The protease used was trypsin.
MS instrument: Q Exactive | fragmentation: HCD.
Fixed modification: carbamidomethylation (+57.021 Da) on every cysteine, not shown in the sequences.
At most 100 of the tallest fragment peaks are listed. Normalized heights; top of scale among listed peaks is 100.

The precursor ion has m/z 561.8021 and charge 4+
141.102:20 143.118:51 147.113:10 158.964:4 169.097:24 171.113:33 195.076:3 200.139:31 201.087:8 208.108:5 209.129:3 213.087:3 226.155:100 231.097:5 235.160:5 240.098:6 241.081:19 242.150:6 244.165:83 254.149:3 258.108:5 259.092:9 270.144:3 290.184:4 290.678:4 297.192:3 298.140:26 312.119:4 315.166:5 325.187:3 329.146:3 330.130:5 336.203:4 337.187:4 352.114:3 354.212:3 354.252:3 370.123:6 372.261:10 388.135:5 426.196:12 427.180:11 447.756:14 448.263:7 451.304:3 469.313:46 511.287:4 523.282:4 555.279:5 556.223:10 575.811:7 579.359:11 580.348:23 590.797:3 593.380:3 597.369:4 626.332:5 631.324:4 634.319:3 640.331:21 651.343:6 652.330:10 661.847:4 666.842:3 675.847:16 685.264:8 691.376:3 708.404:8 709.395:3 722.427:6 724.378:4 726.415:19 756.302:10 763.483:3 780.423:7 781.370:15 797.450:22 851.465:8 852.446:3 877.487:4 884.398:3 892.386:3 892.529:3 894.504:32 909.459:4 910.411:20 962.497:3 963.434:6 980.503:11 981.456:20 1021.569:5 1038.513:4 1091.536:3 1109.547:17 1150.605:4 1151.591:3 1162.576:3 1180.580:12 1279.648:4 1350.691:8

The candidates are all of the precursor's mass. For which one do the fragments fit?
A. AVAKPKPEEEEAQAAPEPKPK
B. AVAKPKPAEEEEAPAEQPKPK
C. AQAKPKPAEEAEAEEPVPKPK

The peptide is AVAKPKPAEEEEAPAEQPKPK (B). Matched b and y fragment ions: 9 for A, 23 for B and 5 for C.

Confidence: 0.99
Peak identities: y1 = 147.11, y2 = 244.17, y3 = 372.26, y4 = 469.31, y4++ = 235.16, y5 = 597.37, y6 = 726.42, y7 = 797.45, y8 = 894.50, y8++ = 447.76, b2 = 171.11, b3 = 242.15, b8 = 763.48, b9 = 892.53, b10 = 1021.57, b10++ = 511.29, b11 = 1150.61, b11++ = 575.81, b12 = 1279.65, b12++ = 640.33, b13 = 1350.69, b13++ = 675.85, b14++ = 724.38, y2-H2O = 226.16, y3-H2O = 354.25, y4-H2O = 451.30, y5-NH3 = 580.35, y5-NH3++ = 290.68, y6-H2O = 708.40, y7-NH3 = 780.42, b12-H2O++ = 631.32, b13-H2O++ = 666.84, a2 = 143.12, int PA-CO = 141.10, int PA = 169.10, int AK = 200.14, int AE = 201.09, int EE-CO = 231.10, int EQ-H2O = 240.10, int EE-H2O = 241.08, int EQ = 258.11, int EE = 259.09, int AKP = 297.19, int PAE = 298.14, int AEE-H2O = 312.12, int AEQ = 329.15, int AEE = 330.13, int QPK = 354.21, int EEE-H2O = 370.12, int EEE = 388.14, int PAEQ = 426.20, int PAEE = 427.18, int PAEEE = 556.22, int PAEQPK = 651.34, int PKPAEE = 652.33, int PAEEEE = 685.26